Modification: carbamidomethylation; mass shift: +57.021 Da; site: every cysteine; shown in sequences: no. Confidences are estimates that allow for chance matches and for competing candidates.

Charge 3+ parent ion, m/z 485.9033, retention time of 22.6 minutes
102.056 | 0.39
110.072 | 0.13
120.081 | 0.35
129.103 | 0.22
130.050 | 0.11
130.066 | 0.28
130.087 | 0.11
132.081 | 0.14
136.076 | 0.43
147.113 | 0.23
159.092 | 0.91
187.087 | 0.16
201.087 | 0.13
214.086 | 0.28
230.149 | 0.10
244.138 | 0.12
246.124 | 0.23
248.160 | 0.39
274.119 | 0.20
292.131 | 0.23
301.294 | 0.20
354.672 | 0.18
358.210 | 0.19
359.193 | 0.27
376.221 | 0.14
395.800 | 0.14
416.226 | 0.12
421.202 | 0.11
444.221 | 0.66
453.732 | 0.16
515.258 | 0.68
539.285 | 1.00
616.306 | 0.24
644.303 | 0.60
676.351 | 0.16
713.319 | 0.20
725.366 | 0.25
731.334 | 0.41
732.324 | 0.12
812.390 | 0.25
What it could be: {"SRAEAESWYQTK": 0.99}
Calculated mass: 1454.6790 Da
Precursor mass error: +6.2 ppm
Share of listed intensity explained: 79%
What each peak is: 539.29 = y4; 159.09 = imm(W); 515.26 = b5; 444.22 = b4; 644.30 = b6; 136.08 = imm(Y); 731.33 = b7; 102.06 = imm(E); 248.16 = y2; 359.19 = y3-NH3; 725.37 = y5; 812.39 = y6; 616.31 = a6; 147.11 = y1; 292.13 = int YQ; 246.12 = int SW-CO; 129.10 = y1-H2O; 274.12 = int SW; 713.32 = b7-H2O; 358.21 = y3-H2O; 354.67 = y5-NH3++; 376.22 = y3; 201.09 = int AE; 416.23 = a4; 244.14 = b2; 130.09 = y1-NH3; 230.15 = y2-H2O

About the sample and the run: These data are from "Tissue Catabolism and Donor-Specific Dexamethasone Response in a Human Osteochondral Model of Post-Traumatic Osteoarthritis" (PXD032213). Sample origin: Homo sapiens. Sample conditions: material: articular cartilage; clinical group: normal (Collins grade 0-1); treatment: no treatment; time: 21 days culture; medium: low-glucose phenol red-free DMEM. Proteolysis was carried out with trypsin. These are HCD spectra acquired on Q Exactive HF-X.